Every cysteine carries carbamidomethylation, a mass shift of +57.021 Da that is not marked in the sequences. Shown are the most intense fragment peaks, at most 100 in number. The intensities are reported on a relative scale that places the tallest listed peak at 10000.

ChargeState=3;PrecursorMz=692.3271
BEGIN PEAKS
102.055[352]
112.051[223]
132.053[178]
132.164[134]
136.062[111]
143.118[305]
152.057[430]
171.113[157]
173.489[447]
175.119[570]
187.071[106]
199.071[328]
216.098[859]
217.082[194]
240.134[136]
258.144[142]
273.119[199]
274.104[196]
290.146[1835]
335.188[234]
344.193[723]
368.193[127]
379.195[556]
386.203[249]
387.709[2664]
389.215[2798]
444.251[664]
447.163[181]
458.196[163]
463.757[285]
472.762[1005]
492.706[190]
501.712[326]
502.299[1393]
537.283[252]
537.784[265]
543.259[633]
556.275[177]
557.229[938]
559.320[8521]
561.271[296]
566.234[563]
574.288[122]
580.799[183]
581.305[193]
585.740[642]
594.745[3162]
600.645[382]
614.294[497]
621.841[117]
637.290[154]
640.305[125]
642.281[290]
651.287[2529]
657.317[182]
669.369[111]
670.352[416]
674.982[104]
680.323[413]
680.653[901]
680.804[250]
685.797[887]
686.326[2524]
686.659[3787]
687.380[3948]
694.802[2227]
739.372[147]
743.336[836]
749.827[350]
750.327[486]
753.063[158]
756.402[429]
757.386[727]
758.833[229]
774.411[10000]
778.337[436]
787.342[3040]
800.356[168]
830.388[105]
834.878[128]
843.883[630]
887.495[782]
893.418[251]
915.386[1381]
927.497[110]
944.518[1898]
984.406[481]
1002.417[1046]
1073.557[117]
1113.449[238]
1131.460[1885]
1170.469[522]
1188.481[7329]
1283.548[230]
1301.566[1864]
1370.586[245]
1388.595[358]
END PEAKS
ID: YPGPQAEGDSEGLSQGLVDR
Confidence: 0.90
Runners-up: PYGPQAEGDSEGLSQGLVDR - 0.10
The peaks leave doubt about the order of one residue pair.
Mods: none
Molecular formula: C87H135N25O34
Monoisotopic mass: 2073.9603 Da
Matched intensity: 75%
Bonds covered: 15 of 19
Organism: Homo sapiens
Interpreted peaks for the first candidate: 175.12: y1 +R, 290.15: y2 +D, 389.22: y3 +V, 502.30: y4 +L, 559.32: y5 +G, 687.38: y6 +Q, 344.19: y6(2+), 774.41: y7 +S, 387.71: y7(2+), 887.50: y8 +L, 444.25: y8(2+), 944.52: y9 +G, 472.76: y9(2+), 1073.56: y10 +E, 537.28: y10(2+), 580.80: y11(2+) +S, 543.26: b5, 614.29: b6 +A, 743.34: b7 +E, 800.36: b8 +G, 915.39: b9 +D, 1002.42: b10 +S, 1131.46: b11 +E, 1188.48: b12 +G, 1301.57: b13 +L, 1388.60: b14 +S, 273.12: y2-NH3, 669.37: y6-H2O, 670.35: y6-NH3, 335.19: y6-H2O(2+), 756.40: y7-H2O, 757.39: y7-NH3, 379.20: y7-NH3(2+), 927.50: y9-NH3, 463.76: y9-H2O(2+), 984.41: b10-H2O, 1113.45: b11-H2O, 1170.47: b12-H2O, 1283.55: b13-H2O, 1370.59: b14-H2O, 686.33: p-H2O(3+), 686.66: p-NH3(3+), 143.12: int GL-CO, 171.11: int GL, 187.07: int EG, 199.07: int SE-H2O, 216.10: int SQ, 217.08: int SE, 240.13: int GLS-H2O, 258.14: int GLS, 274.10: int SEG, 386.20: int GLSQ, 102.06: E immonium, 537.78: y10(2+) iso1, 581.31: y11(2+) iso1

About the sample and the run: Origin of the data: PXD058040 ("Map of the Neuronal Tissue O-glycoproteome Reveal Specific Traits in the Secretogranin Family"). The biological material was derived from Homo sapiens. Sample details: strain: SH-SY5Y; material: conditioned culture medium (secretome); genotype: wild type; medium: serum-free RPMI. Protease for the digest: trypsin. Instrument: Orbitrap Fusion (fragmentation by HCD).